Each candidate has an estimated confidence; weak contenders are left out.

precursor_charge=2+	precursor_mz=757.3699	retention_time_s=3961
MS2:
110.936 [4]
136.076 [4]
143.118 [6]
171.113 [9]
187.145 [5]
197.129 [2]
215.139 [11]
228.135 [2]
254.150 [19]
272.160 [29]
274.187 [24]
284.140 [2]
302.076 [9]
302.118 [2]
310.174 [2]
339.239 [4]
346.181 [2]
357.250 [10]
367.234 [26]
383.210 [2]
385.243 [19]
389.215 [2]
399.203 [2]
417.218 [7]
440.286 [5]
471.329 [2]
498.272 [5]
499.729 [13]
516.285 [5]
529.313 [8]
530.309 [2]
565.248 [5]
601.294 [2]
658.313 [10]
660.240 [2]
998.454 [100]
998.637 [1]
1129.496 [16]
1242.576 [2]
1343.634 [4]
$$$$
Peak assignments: 274.187 [y2 +VR]; 389.215 [y3 +D]; 601.294 [y5 +PD]; 658.313 [y6 +G]; 998.454 [y9 +PNE]; 499.729 [y9++]; 1129.496 [y10 +M]; 565.248 [y10++]; 1242.576 [y11 +L]; 1343.634 [y12 +T]; 171.113 [b2 +AV]; 272.160 [b3 +T]; 385.243 [b4 +L]; 516.285 [b5 +M]; 254.150 [b3-H2O]; 367.234 [b4-H2O]; 498.272 [b5-H2O]; 143.118 [a2]; 357.250 [a4]; 187.145 [TL-CO internal]; 197.129 [TL-H2O internal]; 215.139 [TL internal]; 346.181 [TLM internal]
Peptide candidates:
#1 AVTLMPNEGPDDVR 99%
Elemental formula: C63H104N18O23S; Monoisotopic mass: 1512.7242 Da; Precursor mass error: +0.7 ppm; Matched intensity: 85%; Cleavages seen: 8 of 13; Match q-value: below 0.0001

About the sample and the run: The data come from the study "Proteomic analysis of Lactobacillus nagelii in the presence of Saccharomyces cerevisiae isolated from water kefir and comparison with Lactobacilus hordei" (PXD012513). Sample details: organism: Liquorilactobacillus hordei; strain: TMW 1.1822; material: whole culture cells; treatment: none (single culture); time: 10 hour; medium: water kefir medium. The protease here was trypsin. Acquired on Q Exactive HF with HCD.